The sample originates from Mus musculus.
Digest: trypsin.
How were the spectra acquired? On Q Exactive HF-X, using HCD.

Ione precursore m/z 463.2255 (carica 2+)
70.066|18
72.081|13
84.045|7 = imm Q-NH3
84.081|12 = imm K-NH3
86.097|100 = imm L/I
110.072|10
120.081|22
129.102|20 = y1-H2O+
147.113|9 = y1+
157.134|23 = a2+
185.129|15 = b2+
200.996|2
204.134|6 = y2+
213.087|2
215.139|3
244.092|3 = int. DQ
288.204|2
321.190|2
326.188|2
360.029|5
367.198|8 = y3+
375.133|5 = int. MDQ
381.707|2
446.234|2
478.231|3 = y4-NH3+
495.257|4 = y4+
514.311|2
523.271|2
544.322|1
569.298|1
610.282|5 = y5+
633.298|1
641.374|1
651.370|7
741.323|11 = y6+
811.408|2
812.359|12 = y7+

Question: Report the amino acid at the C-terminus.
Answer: K, lysine.

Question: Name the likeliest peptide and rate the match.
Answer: IAMDQYGK
Match confidence: 99%

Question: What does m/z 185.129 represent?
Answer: m/z 185.129 is labelled b2+, which refers to the first 2 residues (IA), charge 1+.

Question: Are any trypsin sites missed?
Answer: The peptide contains none.

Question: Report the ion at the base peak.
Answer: The peak at m/z 86.097 belongs to imm L/I, i.e. the immonium ion of leucine or isoleucine.